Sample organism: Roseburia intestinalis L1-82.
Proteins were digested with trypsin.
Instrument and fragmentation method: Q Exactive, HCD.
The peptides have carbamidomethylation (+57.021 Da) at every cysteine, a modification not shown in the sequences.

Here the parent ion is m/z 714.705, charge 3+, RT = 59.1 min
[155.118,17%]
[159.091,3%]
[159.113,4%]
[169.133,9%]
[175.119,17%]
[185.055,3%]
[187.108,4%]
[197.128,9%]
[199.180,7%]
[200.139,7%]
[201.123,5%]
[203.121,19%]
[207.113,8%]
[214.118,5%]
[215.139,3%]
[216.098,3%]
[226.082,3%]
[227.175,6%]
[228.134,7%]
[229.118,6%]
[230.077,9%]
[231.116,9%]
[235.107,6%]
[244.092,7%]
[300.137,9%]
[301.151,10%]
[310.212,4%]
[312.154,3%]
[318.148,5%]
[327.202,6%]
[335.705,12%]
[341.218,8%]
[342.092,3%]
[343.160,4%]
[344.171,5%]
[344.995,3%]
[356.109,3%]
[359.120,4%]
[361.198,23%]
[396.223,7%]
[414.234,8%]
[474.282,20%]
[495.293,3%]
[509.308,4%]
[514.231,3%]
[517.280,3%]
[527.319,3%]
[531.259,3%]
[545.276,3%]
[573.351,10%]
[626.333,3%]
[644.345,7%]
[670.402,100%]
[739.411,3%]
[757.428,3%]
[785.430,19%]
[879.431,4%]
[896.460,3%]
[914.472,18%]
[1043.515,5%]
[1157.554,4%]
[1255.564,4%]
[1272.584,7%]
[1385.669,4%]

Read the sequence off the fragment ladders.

For the precursor at m/z 714.705 in charge state 3+, the neutral mass is 2141.093 Da.

The y-ion series, read from the C-terminus, with a start of 19.018 (water plus a proton):
y1 175.119: +156.101 = R
y2 361.198: +186.079 = W
y3 474.282: +113.084 = L/I
y4 573.351: +99.069 = V
y5 670.402: +97.051 = P
y6 785.430: +115.028 = D
y7 914.472: +129.042 = E
y8 1043.515: +129.043 = E
y9 1157.554: +114.039 = N
y10 1272.584: +115.030 = D
y11 1385.669: +113.085 = L/I
Delta (MH+ - last y): 756.43 = residues not identified by this step

b ladder (N-terminus first), start = proton (1.007):
b2 231.116: +230.109 = maybe E + T, or M + V; order not shown
b3 318.148: +87.032 = S
b5 531.259: +213.111 = maybe G + R, or N + V; order not shown
b6 644.345: +113.086 = L/I
b7 757.428: +113.083 = L/I

Reading, N- to C-terminus: [230.109 Da]S[213.111 Da]LLLDNEEDPVLWR (unresolved stretches are given as masses). Any L could be I.

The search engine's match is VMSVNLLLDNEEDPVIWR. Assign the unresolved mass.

- VM: calculated 230.109, observed 230.109
- VN: calculated 213.111, observed 213.111
Total: 2141.083 Da calculated, 2141.093 Da from the precursor.

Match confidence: 99%
Fragment matches: y1 at 175.12; y2 at 361.20; y3 at 474.28; y4 at 573.35; y5 at 670.40; y5^2+ at 335.71; y6 at 785.43; y7 at 914.47; y8 at 1043.52; y9 at 1157.55; y10 at 1272.58; y11 at 1385.67; b2 at 231.12; b3 at 318.15; b5 at 531.26; b6 at 644.35; b7 at 757.43; y2-NH3 at 344.17; y7-H2O at 896.46; y10-NH3 at 1255.56; b3-H2O at 300.14; b5-NH3 at 514.23; b6-H2O at 626.33; b7-H2O at 739.41; a2 at 203.12; SV-CO internal at 159.11; PV-CO internal at 169.13; SV internal at 187.11; PV internal at 197.13; LL-CO internal at 199.18; NL-CO internal at 200.14; LD-CO internal at 201.12; VN internal at 214.12; NE-CO internal at 216.10; NE-H2O internal at 226.08; LL internal at 227.18; NL internal at 228.13; LD internal at 229.12; DN internal at 230.08; NE internal at 244.09; SVN internal at 301.15; PVI internal at 310.21; DPV internal at 312.15; VNL internal at 327.20; NLL internal at 341.22; LDN internal at 343.16; DNE internal at 359.12; SVNL internal at 414.23; immonium W at 159.09